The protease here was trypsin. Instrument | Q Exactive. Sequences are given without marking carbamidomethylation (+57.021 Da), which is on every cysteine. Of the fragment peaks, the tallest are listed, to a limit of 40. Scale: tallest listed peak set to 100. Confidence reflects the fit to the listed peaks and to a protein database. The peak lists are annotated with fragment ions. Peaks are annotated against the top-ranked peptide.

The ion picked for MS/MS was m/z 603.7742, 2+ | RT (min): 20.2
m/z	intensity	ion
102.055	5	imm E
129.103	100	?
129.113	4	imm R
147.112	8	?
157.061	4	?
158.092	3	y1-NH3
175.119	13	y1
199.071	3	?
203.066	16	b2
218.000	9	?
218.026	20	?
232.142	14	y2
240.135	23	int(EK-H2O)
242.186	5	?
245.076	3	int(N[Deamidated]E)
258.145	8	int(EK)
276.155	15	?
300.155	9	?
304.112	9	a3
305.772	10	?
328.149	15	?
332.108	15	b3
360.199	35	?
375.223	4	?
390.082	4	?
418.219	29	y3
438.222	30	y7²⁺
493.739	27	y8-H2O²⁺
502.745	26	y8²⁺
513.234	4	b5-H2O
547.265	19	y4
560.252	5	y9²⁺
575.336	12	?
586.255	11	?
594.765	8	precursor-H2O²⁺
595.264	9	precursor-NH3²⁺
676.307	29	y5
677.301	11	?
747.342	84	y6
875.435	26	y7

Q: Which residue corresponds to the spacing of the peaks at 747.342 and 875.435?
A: Taking the difference yields 128.093, in agreement with lysine (K), residue mass 128.095.

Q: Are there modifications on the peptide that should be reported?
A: Yes; deamidation on N2.

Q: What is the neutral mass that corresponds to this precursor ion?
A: It is 1205.534 Da, since (m/z − 1.00728) × 2 gives that value.

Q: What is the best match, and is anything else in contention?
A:
1. SN[Deamidated]EKAEEWGR [99%]